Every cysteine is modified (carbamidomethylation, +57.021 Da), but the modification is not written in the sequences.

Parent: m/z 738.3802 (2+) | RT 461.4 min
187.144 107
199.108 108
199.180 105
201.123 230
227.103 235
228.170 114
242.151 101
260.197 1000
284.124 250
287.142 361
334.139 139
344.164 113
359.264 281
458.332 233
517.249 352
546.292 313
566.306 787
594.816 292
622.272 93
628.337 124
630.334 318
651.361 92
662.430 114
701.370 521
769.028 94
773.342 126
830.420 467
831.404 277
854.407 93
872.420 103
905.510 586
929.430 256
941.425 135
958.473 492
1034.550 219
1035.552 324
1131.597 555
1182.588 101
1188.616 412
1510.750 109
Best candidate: [Carbamyl]-MLGPEGGEGFVVKL (0.99)
Mods: carbamylation on the N-terminus | Calculated mass: 1474.7490 Da | Precursor mass error: -2.1 ppm | Cleavages seen: 9 of 13 | Source protein: Heterogeneous nuclear ribonucleoprotein F (HNRNPF, P52597) | Position in protein: 2-15 | Organism: Homo sapiens | Measured neutral mass: 1474.746 Da | Order not shown by the fragments: G6-E8, G9-F10, K13-L14
Annotated peaks:
  260.20 y2
  566.31 y11²⁺
  905.51 y9
  1131.60 y11
  1188.62 y12
  594.82 y12²⁺
  359.26 y3
  284.12 int GPE
  227.10 int PE
  458.33 y4
  1034.55 y10
  334.14 int EGF
  662.43 y6
  228.17 int VK
  199.11 int PE-CO
  651.36 y13²⁺

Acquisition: Sample organism: Homo sapiens. Sample conditions: material: cell lysate tryptic digest; method: 1D RP UHPLC-MS/MS, 600 min gradient. Fragmented using HCD.